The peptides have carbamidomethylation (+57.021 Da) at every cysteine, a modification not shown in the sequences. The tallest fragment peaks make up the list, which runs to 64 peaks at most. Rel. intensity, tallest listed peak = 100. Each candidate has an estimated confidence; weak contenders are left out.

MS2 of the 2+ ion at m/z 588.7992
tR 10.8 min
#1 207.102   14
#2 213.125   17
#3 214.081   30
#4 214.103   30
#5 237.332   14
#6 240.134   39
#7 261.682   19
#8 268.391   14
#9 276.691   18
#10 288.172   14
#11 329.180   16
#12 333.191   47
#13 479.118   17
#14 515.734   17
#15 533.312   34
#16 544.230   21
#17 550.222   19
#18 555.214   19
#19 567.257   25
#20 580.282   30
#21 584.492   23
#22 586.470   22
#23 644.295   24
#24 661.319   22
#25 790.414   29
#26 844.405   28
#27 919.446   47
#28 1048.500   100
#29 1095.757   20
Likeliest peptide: KEEEQK[Lactyl]WK 75%
Interpreted peaks: 240.134: b2-H2O | 333.191: y2 | 533.312: y3 | 580.282: p-NH3++ | 644.295: b5 | 790.414: y5 | 844.405: b6 | 919.446: y6 | 1048.500: y7

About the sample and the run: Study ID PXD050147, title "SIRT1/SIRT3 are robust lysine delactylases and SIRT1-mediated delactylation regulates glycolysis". This sample is of Homo sapiens origin. Sample details: strain: HepG2; material: cells; health: hepatoblastoma; genotype: SIRT1 knockout; extract: lysine lactylation peptide enrichment (pan anti-Kla). For digestion, trypsin was used. MS instrument: Q Exactive HF | fragmentation: HCD.